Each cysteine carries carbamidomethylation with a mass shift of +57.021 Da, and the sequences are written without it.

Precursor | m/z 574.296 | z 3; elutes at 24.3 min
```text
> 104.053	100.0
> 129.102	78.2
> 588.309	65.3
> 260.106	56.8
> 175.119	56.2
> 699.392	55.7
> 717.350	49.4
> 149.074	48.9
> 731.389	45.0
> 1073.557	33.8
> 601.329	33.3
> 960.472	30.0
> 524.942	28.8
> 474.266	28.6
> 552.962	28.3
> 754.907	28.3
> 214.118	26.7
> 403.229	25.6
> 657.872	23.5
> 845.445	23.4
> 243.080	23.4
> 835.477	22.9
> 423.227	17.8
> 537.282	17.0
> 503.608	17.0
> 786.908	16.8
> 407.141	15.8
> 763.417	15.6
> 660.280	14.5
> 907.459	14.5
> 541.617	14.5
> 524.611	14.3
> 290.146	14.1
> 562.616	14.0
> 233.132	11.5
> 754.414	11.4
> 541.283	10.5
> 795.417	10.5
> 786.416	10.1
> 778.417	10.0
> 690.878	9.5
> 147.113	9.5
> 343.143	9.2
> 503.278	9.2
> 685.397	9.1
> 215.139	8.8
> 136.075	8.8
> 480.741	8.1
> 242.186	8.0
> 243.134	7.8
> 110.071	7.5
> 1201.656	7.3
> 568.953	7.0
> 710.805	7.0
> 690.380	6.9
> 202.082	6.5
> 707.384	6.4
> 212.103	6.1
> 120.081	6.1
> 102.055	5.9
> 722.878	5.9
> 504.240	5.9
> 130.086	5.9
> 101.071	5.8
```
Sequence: MQM[Oxidation]LKLDKENAIDR
Est. probability: 0.50
Close rivals: MQM[Oxidation]LKLDKENALDR (0.50)
Measured neutral mass: 1719.866 Da
Fragment assignments, taking the likeliest candidate: Imm-M = 104.053; y5 = 588.309; b2 = 260.106; y1 = 175.119; y12-CH4SO++ = 699.392; y6 = 717.350; y12++ = 731.389; y9 = 1073.557; y10++ = 601.329; y8 = 960.472; y4 = 474.266; parent-CH4SO+++ = 552.962; y3 = 403.229; y11++ = 657.872; y7 = 845.445; b2-NH3 = 243.080; y7++ = 423.227; y9++ = 537.282; y13-NH3++ = 786.908; b3 = 407.141; y13-CH4SO++ = 763.417; y2 = 290.146; y13++ = 795.417; y13-H2O++ = 786.416; b3-CH4SO = 343.143; y8++ = 480.741; int. LK = 242.186; y10 = 1201.656; Imm-E = 102.055; y12-NH3++ = 722.878; Imm-Q = 101.071

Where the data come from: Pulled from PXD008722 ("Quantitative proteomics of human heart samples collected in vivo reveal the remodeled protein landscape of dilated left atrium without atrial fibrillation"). The sample was taken from Homo sapiens. Sample details: material: right atrium biopsy; clinical group: mitral valve regurgitation; fraction: 6. The proteins were cleaved with trypsin. Mass spectrometer: Q Exactive. Fragmentation method: HCD.